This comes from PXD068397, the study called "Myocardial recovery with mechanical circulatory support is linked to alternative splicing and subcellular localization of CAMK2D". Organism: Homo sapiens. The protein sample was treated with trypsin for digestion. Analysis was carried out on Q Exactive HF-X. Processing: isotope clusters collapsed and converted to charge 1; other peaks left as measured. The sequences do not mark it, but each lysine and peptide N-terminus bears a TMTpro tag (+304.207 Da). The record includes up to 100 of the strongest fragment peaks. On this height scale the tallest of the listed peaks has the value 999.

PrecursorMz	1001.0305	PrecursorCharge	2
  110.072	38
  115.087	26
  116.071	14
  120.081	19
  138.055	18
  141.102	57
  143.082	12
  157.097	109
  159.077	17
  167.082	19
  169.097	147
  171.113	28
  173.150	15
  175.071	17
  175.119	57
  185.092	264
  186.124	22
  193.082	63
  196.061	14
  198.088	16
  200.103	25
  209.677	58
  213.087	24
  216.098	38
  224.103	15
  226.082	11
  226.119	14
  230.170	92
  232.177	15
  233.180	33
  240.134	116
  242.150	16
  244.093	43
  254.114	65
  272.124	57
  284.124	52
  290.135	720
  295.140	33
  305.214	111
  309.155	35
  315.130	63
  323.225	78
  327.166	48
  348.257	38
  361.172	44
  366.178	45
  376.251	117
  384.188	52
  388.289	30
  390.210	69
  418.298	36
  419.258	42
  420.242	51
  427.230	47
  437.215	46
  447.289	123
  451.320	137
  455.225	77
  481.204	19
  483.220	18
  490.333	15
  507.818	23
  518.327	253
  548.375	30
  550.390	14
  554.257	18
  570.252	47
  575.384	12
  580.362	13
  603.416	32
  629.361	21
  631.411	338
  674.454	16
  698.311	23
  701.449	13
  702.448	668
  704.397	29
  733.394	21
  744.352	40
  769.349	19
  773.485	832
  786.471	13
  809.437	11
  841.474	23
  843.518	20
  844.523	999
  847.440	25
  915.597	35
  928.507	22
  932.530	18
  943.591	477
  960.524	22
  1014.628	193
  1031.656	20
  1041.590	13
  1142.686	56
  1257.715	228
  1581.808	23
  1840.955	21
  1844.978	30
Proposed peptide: AAALAAAVAQDPAASGAPSS (99%)
Intensity explained: 80% | Backbone bonds with an ion: 14 of 19 | Protein match: Large ribosomal subunit protein mL64 (GADD45GIP1, Q8TAE8) | Position in protein: 203-222 | Observed mass: 2000.046 Da
Explained peaks: 193.08 [y2 +SS] | 290.14 [y3 +P] | 361.17 [y4 +A] | 744.35 [y9] | 376.25 [b1 +A] | 447.29 [b2 +A] | 518.33 [b3 +A] | 631.41 [b4 +L] | 702.45 [b5 +A] | 773.49 [b6 +A] | 844.52 [b7 +A] | 943.59 [b8 +V] | 1014.63 [b9 +A] | 1142.69 [b10 +Q] | 1257.72 [b11 +D] | 175.07 [y2-H2O] | 272.12 [y3-H2O] | 348.26 [a1] | 490.33 [a3] | 603.42 [a4] | 674.45 [a5] | 915.60 [a8] | 115.09 [int AA-CO] | 141.10 [int PA-CO] | 143.08 [int AA] | 157.10 [int PS-CO] | 159.08 [int AS] | 167.08 [int PS-H2O] | 169.10 [int PA] | 171.11 [int AV] | 185.09 [int PS] | 198.09 [int ASG-H2O] | 200.10 [int AQ] | 213.09 [int DP] | 216.10 [int ASG] | 226.12 [int GAP] | 240.13 [int PAA] | 242.15 [int AAV] | 244.09 [int QD] | 284.12 [int DPA] | 315.13 [int AQD] | 327.17 [int PAAS] | 384.19 [int PAASG] | 455.23 [int PAASGA] | 305.21 [tag ion]